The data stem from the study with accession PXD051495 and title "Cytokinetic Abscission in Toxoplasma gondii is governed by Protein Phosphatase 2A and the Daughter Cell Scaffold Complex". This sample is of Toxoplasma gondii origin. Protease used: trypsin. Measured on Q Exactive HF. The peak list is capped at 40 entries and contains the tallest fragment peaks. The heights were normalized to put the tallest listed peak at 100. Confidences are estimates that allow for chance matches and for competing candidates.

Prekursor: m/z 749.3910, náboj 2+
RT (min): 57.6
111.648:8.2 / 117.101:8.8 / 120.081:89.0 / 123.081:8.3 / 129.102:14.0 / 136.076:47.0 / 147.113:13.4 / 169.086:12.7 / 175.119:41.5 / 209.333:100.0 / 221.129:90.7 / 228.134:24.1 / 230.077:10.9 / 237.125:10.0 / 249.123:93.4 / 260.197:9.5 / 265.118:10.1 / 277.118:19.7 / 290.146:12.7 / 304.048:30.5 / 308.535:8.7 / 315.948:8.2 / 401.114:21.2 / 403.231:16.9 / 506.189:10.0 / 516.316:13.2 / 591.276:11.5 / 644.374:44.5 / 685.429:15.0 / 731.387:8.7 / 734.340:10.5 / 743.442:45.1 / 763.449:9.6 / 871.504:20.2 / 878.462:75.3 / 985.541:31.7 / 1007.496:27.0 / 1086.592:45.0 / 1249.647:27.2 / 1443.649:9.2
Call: TFYTNQVQILDR [very strong]
Protein: Uncharacterized protein (TGME49_268830, S8F0X4) | Species: Toxoplasma gondii | Neutral mass: 1496.767 Da | Order not shown by the fragments: T1-F2
Ions assigned: b2 = 249.123 | a2 = 221.129 | immonium F = 120.081 | immonium Y = 136.076 | y6 = 743.442 | y9 = 1086.592 | y5 = 644.374 | y1 = 175.119 | y8 = 985.541 | y10 = 1249.647 | int(QV) = 228.134 | y7 = 871.504 | y3 = 403.231 | y4 = 516.316 | y2 = 290.146 | int(YT) = 265.118 | int(YT-CO) = 237.125